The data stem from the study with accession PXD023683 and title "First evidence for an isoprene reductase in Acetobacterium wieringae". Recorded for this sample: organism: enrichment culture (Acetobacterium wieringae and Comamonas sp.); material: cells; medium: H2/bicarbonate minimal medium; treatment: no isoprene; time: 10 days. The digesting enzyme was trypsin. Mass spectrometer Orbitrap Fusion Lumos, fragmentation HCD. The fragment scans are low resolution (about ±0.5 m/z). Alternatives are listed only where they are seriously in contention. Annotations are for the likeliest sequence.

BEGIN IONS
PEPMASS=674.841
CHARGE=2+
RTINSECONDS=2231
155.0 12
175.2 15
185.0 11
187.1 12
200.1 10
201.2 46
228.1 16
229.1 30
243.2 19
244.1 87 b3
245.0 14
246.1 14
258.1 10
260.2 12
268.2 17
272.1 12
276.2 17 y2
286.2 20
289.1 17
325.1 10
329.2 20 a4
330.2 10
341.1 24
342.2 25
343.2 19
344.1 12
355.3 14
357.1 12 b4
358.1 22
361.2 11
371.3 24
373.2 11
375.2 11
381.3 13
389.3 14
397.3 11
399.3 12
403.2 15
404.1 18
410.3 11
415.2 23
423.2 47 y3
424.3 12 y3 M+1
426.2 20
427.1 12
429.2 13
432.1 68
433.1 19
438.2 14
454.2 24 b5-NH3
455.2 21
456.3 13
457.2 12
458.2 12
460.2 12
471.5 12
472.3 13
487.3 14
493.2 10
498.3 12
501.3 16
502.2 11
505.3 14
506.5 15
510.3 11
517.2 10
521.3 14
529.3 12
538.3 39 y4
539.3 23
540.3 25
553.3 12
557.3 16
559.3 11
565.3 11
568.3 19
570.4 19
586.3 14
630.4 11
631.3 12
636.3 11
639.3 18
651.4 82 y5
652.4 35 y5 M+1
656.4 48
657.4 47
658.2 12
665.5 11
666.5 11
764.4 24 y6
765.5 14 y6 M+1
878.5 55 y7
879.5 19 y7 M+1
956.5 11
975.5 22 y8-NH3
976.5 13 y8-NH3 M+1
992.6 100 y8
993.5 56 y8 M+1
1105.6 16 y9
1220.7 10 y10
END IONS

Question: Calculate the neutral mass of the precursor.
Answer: The m/z less the proton mass (1.00728), all multiplied by 2, is 1347.667 Da.

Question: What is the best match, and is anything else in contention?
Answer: GADINNILDFEK
Match confidence: 99%

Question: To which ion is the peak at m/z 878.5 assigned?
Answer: You are looking at y7 at m/z 878.5, which corresponds to the last 7 residues (NILDFEK), charge 1+.

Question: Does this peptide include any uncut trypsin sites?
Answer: It has none.

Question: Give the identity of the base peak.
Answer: It is y8 at m/z 992.6: the last 8 residues (NNILDFEK), charge 1+.